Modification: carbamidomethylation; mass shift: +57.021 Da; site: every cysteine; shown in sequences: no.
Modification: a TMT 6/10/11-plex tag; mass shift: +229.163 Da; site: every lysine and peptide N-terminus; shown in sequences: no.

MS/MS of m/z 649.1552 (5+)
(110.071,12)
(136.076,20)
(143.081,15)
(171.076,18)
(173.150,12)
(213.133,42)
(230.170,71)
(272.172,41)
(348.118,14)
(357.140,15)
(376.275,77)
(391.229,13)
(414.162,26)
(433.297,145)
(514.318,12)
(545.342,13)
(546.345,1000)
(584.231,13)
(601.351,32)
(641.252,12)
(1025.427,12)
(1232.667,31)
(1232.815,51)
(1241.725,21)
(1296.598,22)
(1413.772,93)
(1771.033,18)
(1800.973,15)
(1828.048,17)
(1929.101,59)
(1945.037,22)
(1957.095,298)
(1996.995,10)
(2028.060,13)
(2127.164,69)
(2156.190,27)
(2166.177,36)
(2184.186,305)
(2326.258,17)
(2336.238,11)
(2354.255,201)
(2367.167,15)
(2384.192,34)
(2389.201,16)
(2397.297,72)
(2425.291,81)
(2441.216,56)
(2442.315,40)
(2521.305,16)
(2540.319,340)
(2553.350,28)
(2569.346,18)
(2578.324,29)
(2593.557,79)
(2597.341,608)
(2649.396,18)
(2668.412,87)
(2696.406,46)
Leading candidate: GGLGSP[Oxidation]GP[Oxidation]KGDKGEP[Oxidation]GGP[Oxidation]GADGVP[Oxidation]GK, probability 75%
Fragment ions: 143.081 is P[Oxidation]G-CO internal; 171.076 is P[Oxidation]G internal; 230.170 is tag ion; 357.140 is GEP[Oxidation]G internal; 376.275 is y1; 414.162 is P[Oxidation]GADG internal; 433.297 is y2; 514.318 is b4; 546.345 is y3; 601.351 is b5; 1241.725 is b9; 1413.772 is b11; 1771.033 is b12; 1828.048 is b13; 1929.101 is a14; 1957.095 is b14; 2127.164 is b16; 2156.190 is a17; 2166.177 is b17-H2O; 2184.186 is b17; 2326.258 is a19; 2336.238 is b19-H2O; 2354.255 is b19; 2397.297 is a20; 2425.291 is b20; 2540.319 is b21; 2569.346 is a22; 2597.341 is b22; 2668.412 is a23; 2696.406 is b23

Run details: Species: Homo sapiens. Sample conditions: material: esophageal biopsy; multiplexed: Barrett's esophagus, paired adjacent normal and non-Barrett's control biopsies. The sample was digested using trypsin. Run on Q Exactive HF-X. Note that fragments of known charge are reported as if singly charged.